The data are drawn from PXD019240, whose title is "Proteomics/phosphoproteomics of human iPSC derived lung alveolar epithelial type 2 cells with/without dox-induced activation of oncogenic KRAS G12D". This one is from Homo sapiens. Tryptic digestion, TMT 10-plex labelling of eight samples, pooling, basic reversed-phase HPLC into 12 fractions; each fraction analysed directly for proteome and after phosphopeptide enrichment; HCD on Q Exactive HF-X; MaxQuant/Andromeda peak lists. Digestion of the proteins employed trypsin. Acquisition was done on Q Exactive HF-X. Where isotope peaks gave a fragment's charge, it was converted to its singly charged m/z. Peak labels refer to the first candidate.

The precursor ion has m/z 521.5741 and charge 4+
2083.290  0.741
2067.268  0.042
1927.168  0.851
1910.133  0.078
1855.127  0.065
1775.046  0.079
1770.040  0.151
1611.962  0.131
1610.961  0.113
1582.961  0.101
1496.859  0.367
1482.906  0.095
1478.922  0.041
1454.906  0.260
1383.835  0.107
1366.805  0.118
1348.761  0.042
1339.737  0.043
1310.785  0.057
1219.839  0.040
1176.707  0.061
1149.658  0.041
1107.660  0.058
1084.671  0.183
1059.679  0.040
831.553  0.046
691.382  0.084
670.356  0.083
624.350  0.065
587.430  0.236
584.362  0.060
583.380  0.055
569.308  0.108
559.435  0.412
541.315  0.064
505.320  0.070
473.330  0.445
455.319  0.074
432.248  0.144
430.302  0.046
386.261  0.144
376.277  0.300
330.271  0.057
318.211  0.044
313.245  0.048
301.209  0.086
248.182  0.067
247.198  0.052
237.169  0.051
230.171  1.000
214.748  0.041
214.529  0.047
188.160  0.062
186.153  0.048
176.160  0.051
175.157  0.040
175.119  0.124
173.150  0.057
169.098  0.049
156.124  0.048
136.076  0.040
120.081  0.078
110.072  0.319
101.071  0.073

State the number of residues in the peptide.
12 residues.

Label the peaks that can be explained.
376.277 = y1 +K(+229.16), 473.330 = y2 +P, 237.169 = y2++, 1496.859 = y11, 587.430 = b1 +(+229.16)-K(+229.16), 831.553 = b3 +PF, 1383.835 = b8, 1482.906 = b9 +V, 1610.961 = b10 +Q, 455.319 = y2-H2O, 583.380 = y3-H2O, 584.362 = y3-NH3, 1084.671 = b5-NH3, 1366.805 = b8-NH3, 559.435 = a1, 1454.906 = a9, 1582.961 = a10, 2083.290 = precursor, 101.071 = Q immonium, 120.081 = F immonium, 230.171 = tag ion, 1611.962 = b10 isotope

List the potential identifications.
(+229.16)-K(+229.16)PFNRPQGVQPK(+229.16)
Confidence: confident, 99%
Alternative assignments: n/a

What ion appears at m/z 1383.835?
The signal at m/z 1383.835 is annotated b8: the first 8 residues (KPFNRPQG), charge 1+.

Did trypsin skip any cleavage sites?
None present.

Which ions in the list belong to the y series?
y1, y2 and y11.